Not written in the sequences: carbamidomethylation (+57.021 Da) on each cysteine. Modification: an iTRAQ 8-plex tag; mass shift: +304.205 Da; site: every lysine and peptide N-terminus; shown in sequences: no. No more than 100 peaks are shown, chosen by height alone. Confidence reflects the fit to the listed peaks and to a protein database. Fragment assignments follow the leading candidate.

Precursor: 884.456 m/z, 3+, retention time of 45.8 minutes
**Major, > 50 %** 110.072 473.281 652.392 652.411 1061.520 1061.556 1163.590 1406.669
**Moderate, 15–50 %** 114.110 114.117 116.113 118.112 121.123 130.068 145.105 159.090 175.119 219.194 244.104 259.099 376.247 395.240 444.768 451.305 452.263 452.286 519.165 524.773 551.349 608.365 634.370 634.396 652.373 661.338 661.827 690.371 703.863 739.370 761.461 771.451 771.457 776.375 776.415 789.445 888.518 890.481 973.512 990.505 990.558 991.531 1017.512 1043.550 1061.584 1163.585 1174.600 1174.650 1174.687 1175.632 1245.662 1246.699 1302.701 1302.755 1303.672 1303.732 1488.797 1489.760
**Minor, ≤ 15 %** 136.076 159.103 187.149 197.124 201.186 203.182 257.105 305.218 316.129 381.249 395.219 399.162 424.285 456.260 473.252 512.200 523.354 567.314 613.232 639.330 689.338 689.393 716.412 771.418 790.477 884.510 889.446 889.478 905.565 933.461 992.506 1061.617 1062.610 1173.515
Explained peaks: 473.281 [y4], 1406.669 [b9], 110.072 [imm H], 1061.556 [y10], 652.392 [b3], 776.375 [y7], 739.370 [b10 2+], 551.349 [b2], 634.396 [b3-H2O], 789.445 [b4], 990.505 [y9], 888.518 [b5], 114.110 [reporter ion], 121.123 [reporter ion], 452.286 [b1], 1163.585 [b7], 118.112 [reporter ion], 1488.797 [y14], 116.113 [reporter ion], 175.119 [y1], 761.461 [a4], 159.090 [imm W], 1302.701 [y13], 444.768 [b5 2+], 1174.650 [y11], 1043.550 [y10-H2O], 1245.662 [y12], 771.451 [b4-H2O], 114.117 [reporter ion], 519.165 [int(CDWG)], 973.512 [y9-NH3], 524.773 [b6 2+], 424.285 [a1], 456.260 [y4-NH3], 523.354 [a2], 889.478 [y8]
Candidates, best first:
1. FVTHVCDWGALATLSTDQAVR (confidence 0.99)
PTMs: only the fixed ones
Monoisotopic mass: 2650.3480 Da
From protein: CREG-like beta-barrel domain-containing protein (CREG1, A0ABI7X2I8)
Location: 61-81
Organism: Felis catus
Neutral mass: 2650.346 Da
Order not shown by the fragments: S15-D17, Q18-V20

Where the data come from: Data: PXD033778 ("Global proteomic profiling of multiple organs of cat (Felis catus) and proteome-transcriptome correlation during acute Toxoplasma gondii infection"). The sample was obtained from Felis catus. Sample conditions: time: 7 days post-infection. The digestion used trypsin. MS/MS acquired on TripleTOF 5600.